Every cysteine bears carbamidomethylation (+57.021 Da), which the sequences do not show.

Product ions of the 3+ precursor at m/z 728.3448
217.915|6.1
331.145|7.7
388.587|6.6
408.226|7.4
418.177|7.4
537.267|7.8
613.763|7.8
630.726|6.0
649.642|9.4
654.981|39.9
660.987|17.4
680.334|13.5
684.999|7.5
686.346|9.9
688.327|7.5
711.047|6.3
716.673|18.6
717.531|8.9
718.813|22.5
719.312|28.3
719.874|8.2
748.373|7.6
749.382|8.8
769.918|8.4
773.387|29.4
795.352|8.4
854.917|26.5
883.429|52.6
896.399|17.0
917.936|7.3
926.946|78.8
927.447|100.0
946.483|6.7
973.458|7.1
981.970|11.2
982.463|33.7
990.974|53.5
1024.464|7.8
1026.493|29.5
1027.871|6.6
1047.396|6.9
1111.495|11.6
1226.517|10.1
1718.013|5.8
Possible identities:
  MAQSGYSVSLYEQNNHIGGK (good)
Precursor mass error: +0.6 ppm
Backbone bonds with an ion: 7 of 19
Precursor neutral mass: 2182.013 Da
Peak identities: b3 331.15; b4 418.18; y18 3+ 660.99; y12 2+ 680.33; y14 2+ 773.39; y15 2+ 854.92; y16 2+ 883.43; b16-H2O 2+ 896.40; y17-H2O 2+ 917.94; y17 2+ 926.95; y17 2+ iso1 927.45; y18-H2O 2+ 981.97; y18-NH3 2+ 982.46; y18 2+ 990.97; y19 2+ 1026.49

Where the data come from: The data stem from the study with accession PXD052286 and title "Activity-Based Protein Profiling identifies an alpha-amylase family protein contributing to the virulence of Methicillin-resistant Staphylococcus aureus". The sample comes from Staphylococcus aureus. Experimental condition: strain: USA300 JE2; material: cells; medium: tryptic soy agar with 100 mM MgCl2; time: 24 h growth; extract: streptavidin enrichment of probe-labelled proteins. The enzyme used for digestion was trypsin. Tandem mass spectra were obtained on LTQ Orbitrap by means of CID fragmentation.